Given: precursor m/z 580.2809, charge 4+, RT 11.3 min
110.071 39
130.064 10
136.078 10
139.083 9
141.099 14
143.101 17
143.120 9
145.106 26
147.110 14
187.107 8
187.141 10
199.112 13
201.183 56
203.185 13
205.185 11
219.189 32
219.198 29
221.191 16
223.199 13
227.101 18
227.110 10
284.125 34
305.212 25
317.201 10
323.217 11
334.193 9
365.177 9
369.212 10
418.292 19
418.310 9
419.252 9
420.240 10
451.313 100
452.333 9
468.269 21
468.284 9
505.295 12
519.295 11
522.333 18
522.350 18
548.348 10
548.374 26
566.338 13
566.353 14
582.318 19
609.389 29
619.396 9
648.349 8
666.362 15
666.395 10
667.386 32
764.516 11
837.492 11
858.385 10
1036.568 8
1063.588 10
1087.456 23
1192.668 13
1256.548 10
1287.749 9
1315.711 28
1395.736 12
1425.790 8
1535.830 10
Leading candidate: (itraq8)-YNM(ox)EN(deam)GGPAPEGITDK(itraq8) 95%
PTMs: an iTRAQ 8-plex tag on the N-terminus, oxidation on M3, deamidation on N5 and an iTRAQ 8-plex tag on K16
Chemical formula: C85[13C]14H156N24[15N]2O35S
Calculated monoisotopic mass: 2317.1358 Da
Mass error: -17.8 ppm
Protein match: phosphoglucomutase (alpha-D-glucose-1,6-bisphosphate-dependent) (Ahy_A05g022320, A0A444Z2W0)
Species: Arachis hypogaea
Observed mass: 2317.094 Da
Explained peaks:
- 451.313: y1+ +K(itraq8)
- 566.338: y2+ +D
- 667.386: y3+ +T
- 334.193: y3++
- 837.492: y5+ +GI
- 419.252: y5++
- 1063.588: y7+ +PE
- 468.269: b1+ +(itraq8)-Y
- 582.318: b2+ +N
- 858.385: b4+ +M(ox)E
- 1087.456: b7+ +N(deam)GG
- 136.078: Y immonium
- 305.212: cleaved tag

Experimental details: Source organism: Arachis hypogaea. Conditions of this sample: run type: fraction series; material: shell; extract: high-pH reversed-phase peptide fraction; itraq channels: mixed treatment conditions. The protease used was trypsin. Source instrument: TripleTOF 5600.